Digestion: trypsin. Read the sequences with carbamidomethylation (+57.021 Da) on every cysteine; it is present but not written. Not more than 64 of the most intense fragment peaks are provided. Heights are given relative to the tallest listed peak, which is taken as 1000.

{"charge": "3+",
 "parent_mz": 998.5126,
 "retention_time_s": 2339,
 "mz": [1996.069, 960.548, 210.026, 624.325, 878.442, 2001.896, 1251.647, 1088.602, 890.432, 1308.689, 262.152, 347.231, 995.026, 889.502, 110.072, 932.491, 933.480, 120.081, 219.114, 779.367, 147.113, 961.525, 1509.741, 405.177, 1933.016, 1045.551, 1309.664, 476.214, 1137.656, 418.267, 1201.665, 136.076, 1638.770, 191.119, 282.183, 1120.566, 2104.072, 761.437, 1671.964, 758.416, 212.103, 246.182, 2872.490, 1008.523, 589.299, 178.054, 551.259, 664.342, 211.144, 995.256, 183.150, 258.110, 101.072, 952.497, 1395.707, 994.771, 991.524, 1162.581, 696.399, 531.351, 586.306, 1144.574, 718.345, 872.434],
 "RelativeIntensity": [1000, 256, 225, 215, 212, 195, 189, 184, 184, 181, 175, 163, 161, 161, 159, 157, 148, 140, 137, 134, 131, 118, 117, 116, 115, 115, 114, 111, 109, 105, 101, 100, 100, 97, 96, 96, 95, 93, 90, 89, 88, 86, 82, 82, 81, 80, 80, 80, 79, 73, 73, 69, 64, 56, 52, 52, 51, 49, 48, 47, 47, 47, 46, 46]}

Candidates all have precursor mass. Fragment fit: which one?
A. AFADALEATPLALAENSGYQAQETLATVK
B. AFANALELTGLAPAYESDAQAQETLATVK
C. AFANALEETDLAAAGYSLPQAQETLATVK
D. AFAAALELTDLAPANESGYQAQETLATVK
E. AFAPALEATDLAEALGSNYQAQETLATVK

A, sequence AFADALEATPLALAENSGYQAQETLATVK. b and y ions with a match: 21 for A, 10 for B, 10 for C, 14 for D and 12 for E.

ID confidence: very high
Fragment ions: immonium Q = 101.07 | immonium F = 120.08 | immonium Y = 136.08 | y1 = 147.11 | PL-CO internal = 183.15 | a2 = 191.12 | PL internal = 211.14 | b2 = 219.11 | y2 = 246.18 | QE internal = 258.11 | a3 = 262.15 | PLA internal = 282.18 | y3 = 347.23 | b4 = 405.18 | y4 = 418.27 | b5 = 476.21 | y5 = 531.35 | b6 = 589.30 | b7 = 718.35 | y7 = 761.44 | y8 = 889.50 | b9 = 890.43 | y9 = 960.55 | y19-H2O++ = 995.03 | y10 = 1088.60 | y11 = 1251.65 | y12 = 1308.69 | y13 = 1395.71 | y14 = 1509.74 | y15 = 1638.77 | y20 = 2104.07